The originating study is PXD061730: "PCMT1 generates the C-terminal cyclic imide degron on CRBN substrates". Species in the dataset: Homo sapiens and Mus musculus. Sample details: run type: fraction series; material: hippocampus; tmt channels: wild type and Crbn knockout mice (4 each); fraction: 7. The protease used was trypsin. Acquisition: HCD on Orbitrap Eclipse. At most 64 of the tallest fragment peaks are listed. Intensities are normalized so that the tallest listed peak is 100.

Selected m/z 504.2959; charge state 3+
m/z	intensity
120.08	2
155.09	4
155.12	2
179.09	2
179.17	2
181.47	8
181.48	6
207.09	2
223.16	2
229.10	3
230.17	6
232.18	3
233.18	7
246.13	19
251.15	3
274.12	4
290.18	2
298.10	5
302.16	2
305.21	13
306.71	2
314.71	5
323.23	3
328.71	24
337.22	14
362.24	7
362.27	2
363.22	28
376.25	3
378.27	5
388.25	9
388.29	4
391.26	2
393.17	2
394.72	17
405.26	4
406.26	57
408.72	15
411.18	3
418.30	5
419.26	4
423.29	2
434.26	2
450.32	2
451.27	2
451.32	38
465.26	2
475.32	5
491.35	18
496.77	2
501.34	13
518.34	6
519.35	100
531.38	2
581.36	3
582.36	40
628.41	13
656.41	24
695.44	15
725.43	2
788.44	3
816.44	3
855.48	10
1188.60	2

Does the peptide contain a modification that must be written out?
Yes. Reportable: a TMTpro tag on the N-terminus, carbamidomethylation on C4 and a TMTpro tag on K7.

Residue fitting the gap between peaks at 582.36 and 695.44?
The peaks are 113.08 apart, matching leucine or isoleucine (L/I) with residue mass 113.08.

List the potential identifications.
[TMTpro]-TLHC[Carbamidomethyl]LMK[TMTpro]
Assignment confidence: near certain, 99%

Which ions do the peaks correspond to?
223.16 [internal-LH-CO] | 246.13 [internal-C[Carbamidomethyl]L-CO] | 251.15 [internal-LH] | 274.12 [internal-C[Carbamidomethyl]L] | 298.10 [internal-HC[Carbamidomethyl]] | 305.21 [intact tag] | 328.71 [b3(2+)] | 378.27 [a1] | 406.26 [b1] | 408.72 [b4(2+)] | 411.18 [internal-LHC[Carbamidomethyl]] | 451.32 [y1] | 465.26 [b5(2+)] | 491.35 [a2] | 496.77 [y5(2+)] | 501.34 [b2-H2O] | 519.35 [b2] | 582.36 [y2] | 628.41 [a3] | 656.41 [b3] | 695.44 [y3] | 788.44 [a4] | 816.44 [b4] | 855.48 [y4]

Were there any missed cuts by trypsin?
No site was missed.